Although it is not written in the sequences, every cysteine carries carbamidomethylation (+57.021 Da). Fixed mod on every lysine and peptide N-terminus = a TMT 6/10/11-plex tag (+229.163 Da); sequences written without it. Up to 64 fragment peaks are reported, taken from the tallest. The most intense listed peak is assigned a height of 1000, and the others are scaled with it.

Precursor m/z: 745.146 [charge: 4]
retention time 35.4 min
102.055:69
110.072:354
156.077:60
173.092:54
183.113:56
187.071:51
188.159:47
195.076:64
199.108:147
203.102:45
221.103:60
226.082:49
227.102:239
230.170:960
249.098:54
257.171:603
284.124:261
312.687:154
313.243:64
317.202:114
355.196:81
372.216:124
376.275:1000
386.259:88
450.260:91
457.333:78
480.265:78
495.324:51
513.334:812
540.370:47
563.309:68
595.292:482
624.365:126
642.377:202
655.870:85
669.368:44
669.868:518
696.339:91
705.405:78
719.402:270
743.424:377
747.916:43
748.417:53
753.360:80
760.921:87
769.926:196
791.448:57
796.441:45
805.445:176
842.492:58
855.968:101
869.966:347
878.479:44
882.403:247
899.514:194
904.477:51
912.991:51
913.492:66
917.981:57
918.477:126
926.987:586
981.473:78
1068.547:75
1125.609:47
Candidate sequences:
#1 SYDTGEVKVTAENPEGVTEHK	high, 99%
PTMs: only the fixed ones
Elemental formula: C121[13C]12H212N29[15N]3O44
Calculated monoisotopic mass: 2976.5649 Da
Share of listed intensity explained: 88%
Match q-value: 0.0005
Stretches of unproven order: P14-E15
Peak assignments: y1 +K (376.275); y2 +H (513.334); y2++ (257.171); y3 +E (642.377); y4 +T (743.424); y4++ (372.216); y5 +V (842.492); y6 +G (899.514); y6++ (450.260); y8 +PE (1125.609); y8++ (563.309); b1 +S (317.202); b2 +Y (480.265); b3 +D (595.292); b4 +T (696.339); b5 +G (753.360); b6 +E (882.403); b7 +V (981.473); b8++ +K (669.868); b9++ +V (719.402); b10++ +T (769.926); b11++ +A (805.445); b12++ +E (869.966); b13++ +N (926.987); b16++ +PEG (1068.547); y2-H2O (495.324); y3-H2O (624.365); y3-H2O++ (312.687); b10-H2O++ (760.921); b11-H2O++ (796.441); b13-H2O++ (917.981); b13-NH3++ (918.477); int(TA) (173.092); int(GE) (187.071); int(PE-CO) (199.108); int(PE) (227.102); int(PEG) (284.124); int(VK) (457.333); Imm-E (102.055); Imm-H (110.072); intact tag (230.170)

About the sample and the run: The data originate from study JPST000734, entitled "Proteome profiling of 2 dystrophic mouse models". The sample comes from Mus musculus. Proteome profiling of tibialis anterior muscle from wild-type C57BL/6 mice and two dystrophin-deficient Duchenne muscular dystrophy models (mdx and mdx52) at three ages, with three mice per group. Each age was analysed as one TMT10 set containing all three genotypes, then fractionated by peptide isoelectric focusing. Sample details: strain: C57BL/6 background; material: tibialis anterior muscle; health: mixed: healthy and Duchenne muscular dystrophy models; multiplexed genotypes: wild type, mdx, mdx52 (3 mice each); fraction: IEF fraction 52. The digest was prepared with trypsin. Acquisition: HCD on Q Exactive.